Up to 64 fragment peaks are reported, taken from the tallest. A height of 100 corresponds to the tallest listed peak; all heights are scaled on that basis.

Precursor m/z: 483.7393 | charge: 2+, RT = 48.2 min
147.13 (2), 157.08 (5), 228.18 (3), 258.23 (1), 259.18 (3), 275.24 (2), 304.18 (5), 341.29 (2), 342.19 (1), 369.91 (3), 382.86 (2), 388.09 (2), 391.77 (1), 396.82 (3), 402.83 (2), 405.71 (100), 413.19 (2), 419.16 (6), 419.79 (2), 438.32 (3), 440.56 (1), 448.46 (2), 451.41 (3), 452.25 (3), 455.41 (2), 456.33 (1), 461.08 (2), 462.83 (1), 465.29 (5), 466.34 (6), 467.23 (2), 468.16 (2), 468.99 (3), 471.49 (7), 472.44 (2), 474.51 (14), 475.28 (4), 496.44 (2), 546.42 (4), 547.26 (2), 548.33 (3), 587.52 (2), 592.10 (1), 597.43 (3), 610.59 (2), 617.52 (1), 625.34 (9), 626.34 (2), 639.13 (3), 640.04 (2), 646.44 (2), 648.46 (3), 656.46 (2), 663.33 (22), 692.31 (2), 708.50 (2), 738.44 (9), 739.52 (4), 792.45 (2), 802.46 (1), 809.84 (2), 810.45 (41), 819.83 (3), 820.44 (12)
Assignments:
mz,ion
147.13,y1
157.08,b2
304.18,b3
405.71,y6++
419.16,b4
474.51,precursor-H2O++
548.33,y4
663.33,y5
810.45,y6
820.44,b7
Hits:
  GVFN[Deamidated]C[Carbamidomethyl]IQK - 99%
PTMs: deamidation on N4 and carbamidomethylation on C5
Precursor mass error: -0.0 ppm
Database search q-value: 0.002
Organism: Staphylococcus aureus
Order not shown by the fragments: G1-V2, C5-Q7

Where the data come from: The sample was taken from Staphylococcus aureus subsp. aureus str. Newman. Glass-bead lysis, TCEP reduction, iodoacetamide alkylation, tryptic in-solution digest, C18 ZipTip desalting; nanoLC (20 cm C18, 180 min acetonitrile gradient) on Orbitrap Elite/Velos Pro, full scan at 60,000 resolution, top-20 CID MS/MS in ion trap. Recorded for this sample: strain: Newman; material: cells; medium: chemically defined medium without methionine; treatment: methionine addition after methionine deprivation; dose: 10 mM methionine; time: 240 min after methionine addition; method: Orbitrap Elite, label-free. Peptides were generated by digestion with trypsin. The technique used to fragment the peptides was CID. Fragment m/z values are accurate only to about 0.5.